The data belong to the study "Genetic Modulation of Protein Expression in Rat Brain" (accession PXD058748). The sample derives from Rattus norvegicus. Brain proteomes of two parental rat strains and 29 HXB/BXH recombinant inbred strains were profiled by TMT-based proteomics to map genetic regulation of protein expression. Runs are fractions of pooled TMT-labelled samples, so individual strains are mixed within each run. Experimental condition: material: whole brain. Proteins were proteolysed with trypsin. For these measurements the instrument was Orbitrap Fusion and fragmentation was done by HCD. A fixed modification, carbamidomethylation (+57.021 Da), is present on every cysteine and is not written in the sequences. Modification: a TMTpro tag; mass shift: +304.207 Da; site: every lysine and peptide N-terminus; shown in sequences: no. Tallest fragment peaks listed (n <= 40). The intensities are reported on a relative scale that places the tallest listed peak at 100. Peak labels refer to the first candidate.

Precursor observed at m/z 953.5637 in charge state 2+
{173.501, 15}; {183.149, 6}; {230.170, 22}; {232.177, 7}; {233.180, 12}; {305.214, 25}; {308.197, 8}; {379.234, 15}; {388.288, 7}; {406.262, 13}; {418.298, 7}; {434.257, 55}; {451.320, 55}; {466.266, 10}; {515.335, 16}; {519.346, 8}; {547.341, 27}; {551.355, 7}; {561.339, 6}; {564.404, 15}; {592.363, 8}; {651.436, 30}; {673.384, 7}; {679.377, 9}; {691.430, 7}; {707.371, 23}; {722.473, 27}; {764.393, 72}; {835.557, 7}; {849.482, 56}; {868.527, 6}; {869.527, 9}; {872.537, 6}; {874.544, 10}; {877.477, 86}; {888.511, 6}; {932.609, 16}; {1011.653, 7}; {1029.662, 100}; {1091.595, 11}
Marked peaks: 451.320 (y1 +K); 564.404 (y2 +L); 651.436 (y3 +S); 722.473 (y4 +A); 835.557 (y5 +I); 932.609 (y6 +P); 1029.662 (y7 +P); 515.335 (y7++); 434.257 (b1 +E); 547.341 (b2 +L); 707.371 (b3 +C); 764.393 (b4 +G); 877.477 (b5 +L); 1011.653 (y7-H2O); 406.262 (a1); 519.346 (a2); 679.377 (a3); 849.482 (a5); 308.197 (LPP internal); 379.234 (PPIA internal); 466.266 (PPIAS internal); 305.214 (cleaved tag)
Proposed sequence: ELCGLPPIASLK, 0.90
Monoisotopic mass: 1905.1255 Da | Precursor mass error: -6.6 ppm | Intensity explained: 81% | Bonds covered: 11 of 11 | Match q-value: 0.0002 | Source protein: Inactive phospholipase C-like protein 1 (Plcl1, Q62688) | Protein positions: 914-925 | Measured neutral mass: 1905.113 Da | Residues whose order the peaks leave open: none